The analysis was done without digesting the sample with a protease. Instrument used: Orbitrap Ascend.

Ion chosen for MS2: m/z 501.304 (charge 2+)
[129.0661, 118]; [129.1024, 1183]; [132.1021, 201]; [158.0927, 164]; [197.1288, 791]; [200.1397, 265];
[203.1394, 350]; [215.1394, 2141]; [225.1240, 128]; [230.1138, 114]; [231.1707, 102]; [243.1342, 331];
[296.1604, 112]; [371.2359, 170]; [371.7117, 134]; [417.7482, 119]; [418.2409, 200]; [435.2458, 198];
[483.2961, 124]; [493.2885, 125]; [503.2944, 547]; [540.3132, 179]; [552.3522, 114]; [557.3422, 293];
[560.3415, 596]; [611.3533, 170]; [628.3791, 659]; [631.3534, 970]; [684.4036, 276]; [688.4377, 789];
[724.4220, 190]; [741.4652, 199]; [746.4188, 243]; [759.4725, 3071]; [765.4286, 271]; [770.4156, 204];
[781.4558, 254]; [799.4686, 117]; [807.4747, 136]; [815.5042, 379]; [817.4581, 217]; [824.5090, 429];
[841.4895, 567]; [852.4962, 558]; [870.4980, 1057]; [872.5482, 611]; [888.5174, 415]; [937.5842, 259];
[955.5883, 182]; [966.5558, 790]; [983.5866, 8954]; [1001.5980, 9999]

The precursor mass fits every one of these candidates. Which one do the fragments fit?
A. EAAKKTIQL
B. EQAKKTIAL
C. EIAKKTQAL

The peptide is EIAKKTQAL (C). Looking at matched b and y ions, we get 3 for A, 5 for B and 8 for C.

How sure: 0.99
Peak identities: {"132.1021": "y1+", "203.1394": "y2+", "560.3415": "y5+", "688.4377": "y6+", "759.4725": "y7+", "243.1342": "b2+", "799.4686": "b7+", "870.4980": "b8+", "741.4652": "y7-H2O+", "371.2359": "y7-H2O++", "225.1240": "b2-H2O+", "296.1604": "b3-H2O+", "552.3522": "b5-H2O+", "781.4558": "b7-H2O+", "852.4962": "b8-H2O+", "215.1394": "a2+", "1001.5980": "p+"}